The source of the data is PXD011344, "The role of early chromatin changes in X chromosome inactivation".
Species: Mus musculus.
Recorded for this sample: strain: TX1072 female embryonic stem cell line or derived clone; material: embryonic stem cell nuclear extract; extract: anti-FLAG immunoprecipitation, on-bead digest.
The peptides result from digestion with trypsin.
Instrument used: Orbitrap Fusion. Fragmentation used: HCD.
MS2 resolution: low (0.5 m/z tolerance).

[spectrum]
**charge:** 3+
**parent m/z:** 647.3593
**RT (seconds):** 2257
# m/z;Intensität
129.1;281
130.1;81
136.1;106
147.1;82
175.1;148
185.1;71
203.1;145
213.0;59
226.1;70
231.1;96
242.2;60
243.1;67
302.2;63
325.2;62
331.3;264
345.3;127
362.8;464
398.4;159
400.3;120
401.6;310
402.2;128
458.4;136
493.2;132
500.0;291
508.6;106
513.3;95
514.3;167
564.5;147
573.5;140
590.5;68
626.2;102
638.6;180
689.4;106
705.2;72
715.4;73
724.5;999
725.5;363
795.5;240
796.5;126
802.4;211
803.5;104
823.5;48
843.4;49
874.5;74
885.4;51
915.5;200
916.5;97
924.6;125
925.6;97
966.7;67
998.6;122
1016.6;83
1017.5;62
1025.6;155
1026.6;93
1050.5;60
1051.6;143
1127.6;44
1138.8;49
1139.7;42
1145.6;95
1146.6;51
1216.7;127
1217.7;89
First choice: PEEHPVLLTEAPLNPKR
Conf.: 99%
Close rivals: none
Mods: none; Monoisotopic mass: 1939.0527 Da; Error: +1.7 ppm; Explained intensity: 70%; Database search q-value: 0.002; Source protein: Gamma actin-like protein (Actg1, Q9QZ83); Measured neutral mass: 1939.056 Da; Termini: one end was not made by the enzyme; Order not fixed by the main ion series: P1-H4, P12-L13, P15-K16
Fragment annotation:
mz,ion
175.1,y(1)
400.3,y(3)
514.3,y(4)
724.5,y(6)
362.8,y(6) 2+
795.5,y(7)
398.4,y(7) 2+
924.6,y(8)
1025.6,y(9)
513.3,y(9) 2+
1138.8,y(10)
493.2,b(4)
590.5,b(5)
689.4,b(6)
345.3,b(6) 2+
802.4,b(7)
401.6,b(7) 2+
915.5,b(8)
458.4,b(8) 2+
1016.6,b(9)
1145.6,b(10)
573.5,b(10) 2+
1216.7,b(11)
715.4,y(13)-H2O 2+
998.6,b(9)-H2O
500.0,b(9)-H2O 2+
1127.6,b(10)-H2O
564.5,b(10)-H2O 2+
874.5,b(16)-H2O 2+
725.5,y(6) isotope
796.5,y(7) isotope
803.5,b(7) isotope
916.5,b(8) isotope
1017.5,b(9) isotope
1026.6,y(9) isotope
1139.7,y(10) isotope
1146.6,b(10) isotope
1217.7,b(11) isotope